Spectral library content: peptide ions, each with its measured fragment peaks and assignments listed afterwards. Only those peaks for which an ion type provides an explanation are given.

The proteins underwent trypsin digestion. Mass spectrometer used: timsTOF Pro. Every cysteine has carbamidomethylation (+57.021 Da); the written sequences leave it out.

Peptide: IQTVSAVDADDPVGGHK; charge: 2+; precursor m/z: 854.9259
ion at 242.147, 12.9 = b2
ion at 325.183, 7.1 = b3-H2O
ion at 343.201, 5.2 = b3
ion at 381.182, 6.3 = y4-NH3
ion at 398.212, 8.7 = y4
ion at 424.254, 4.4 = b4-H2O
ion at 442.264, 7.7 = b4
ion at 511.292, 4.2 = b5-H2O
ion at 590.784, 5.7 = y12++
ion at 594.337, 57.3 = y6
ion at 709.361, 13.7 = y7
ion at 725.852, 4.5 = y15-NH3++
ion at 734.355, 4.9 = y15++
ion at 789.382, 5.1 = y16-H2O++
ion at 814.439, 16.9 = b8
ion at 824.384, 4.6 = y8
ion at 825.385, 4.9 = y8 13C
ion at 846.426, 8.5 = p-NH3++
ion at 895.428, 16.1 = y9
ion at 1000.483, 6.4 = b10
ion at 1010.448, 14.4 = y10
ion at 1109.531, 15.1 = y11
ion at 1180.550, 10.9 = y12
ion at 1267.583, 20.9 = y13
ion at 1366.651, 8.5 = y14
ion at 1467.702, 5.8 = y15
ion at 1708.841, 100.0 = p
How sure: 0.99